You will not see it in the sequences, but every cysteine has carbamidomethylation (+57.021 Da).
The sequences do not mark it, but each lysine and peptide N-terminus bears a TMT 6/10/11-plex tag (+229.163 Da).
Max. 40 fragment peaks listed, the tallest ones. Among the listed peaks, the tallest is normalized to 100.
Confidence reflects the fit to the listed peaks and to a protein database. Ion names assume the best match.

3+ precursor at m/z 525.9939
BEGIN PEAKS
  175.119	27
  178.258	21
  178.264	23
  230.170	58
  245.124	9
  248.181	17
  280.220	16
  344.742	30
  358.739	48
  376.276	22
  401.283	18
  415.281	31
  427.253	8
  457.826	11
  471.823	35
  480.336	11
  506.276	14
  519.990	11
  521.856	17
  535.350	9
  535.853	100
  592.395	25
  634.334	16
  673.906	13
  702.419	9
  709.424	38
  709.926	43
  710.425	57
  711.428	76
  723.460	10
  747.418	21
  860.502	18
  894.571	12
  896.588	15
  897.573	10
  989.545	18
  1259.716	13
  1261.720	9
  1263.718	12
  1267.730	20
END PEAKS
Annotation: 535.853: b5^2; 230.170: tag ion; 358.739: b2^2; 471.823: b4^2; 415.281: b3^2; 175.119: y1; 592.395: b6^2; 747.418: y6; 989.545: y8; 860.502: y7; 634.334: y5; 506.276: y4; 519.990: precursor-18^3; 245.124: y2-17
Peptide: KEILQIMSR
Confidence in the match: near certain
Calculated mass: 1574.9584 Da
Precursor mass error: +0.9 ppm
Intensity explained: 44%
Bonds covered: 7 of 8

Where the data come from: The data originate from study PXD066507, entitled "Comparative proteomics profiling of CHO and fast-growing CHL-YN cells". This one is from Cricetulus griseus. Recorded for this sample: tmt channels: CHO-K1-IgG cells, CHL-YN-IgG cells, lung tissue (triplicates); fraction: 23. The sample was digested using trypsin. Peptides were fragmented with HCD and the spectra were recorded on Orbitrap Fusion Lumos.